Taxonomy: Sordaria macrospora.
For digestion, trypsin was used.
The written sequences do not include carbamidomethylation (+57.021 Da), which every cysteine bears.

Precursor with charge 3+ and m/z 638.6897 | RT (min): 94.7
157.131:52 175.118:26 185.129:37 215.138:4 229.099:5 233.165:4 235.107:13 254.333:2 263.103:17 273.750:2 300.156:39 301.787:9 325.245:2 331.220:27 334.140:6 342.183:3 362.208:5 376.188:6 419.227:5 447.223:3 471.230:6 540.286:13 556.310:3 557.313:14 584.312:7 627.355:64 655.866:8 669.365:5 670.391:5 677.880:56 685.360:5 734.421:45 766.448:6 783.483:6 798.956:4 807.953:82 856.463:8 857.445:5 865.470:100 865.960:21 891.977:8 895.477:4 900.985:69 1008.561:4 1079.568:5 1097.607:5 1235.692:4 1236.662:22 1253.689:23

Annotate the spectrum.
175.12 -> y1 +R; 331.22 -> y2 +R; 557.31 -> y4 +PE; 670.39 -> y5 +I; 783.48 -> y6 +L; 1253.69 -> y10; 627.36 -> y10++; 677.88 -> y11++ +T; 734.42 -> y12++ +L; 807.95 -> y13++ +F; 865.47 -> y14++ +D; 900.99 -> y15++ +A; 185.13 -> b2 +IA; 300.16 -> b3 +D; 447.22 -> b4 +F; 540.29 -> y4-NH3; 766.45 -> y6-NH3; 1235.69 -> y10-H2O; 1236.66 -> y10-NH3; 669.37 -> y11-NH3++; 798.96 -> y13-H2O++; 856.46 -> y14-H2O++; 891.98 -> y15-H2O++; 157.13 -> a2; 419.23 -> a4; 215.14 -> int LT; 229.10 -> int PM; 235.11 -> int DF-CO; 263.10 -> int DF; 334.14 -> int ADF; 342.18 -> int PML; 362.21 -> int FLT; 376.19 -> int DFL; 471.23 -> int PMLE; 584.31 -> int PMLEL

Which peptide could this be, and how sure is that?
IADFLTPMLELIPERR
Confidence in the match: 0.99

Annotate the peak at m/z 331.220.
Peak at m/z 331.220, assigned y2: the last 2 residues (RR), charge 1+.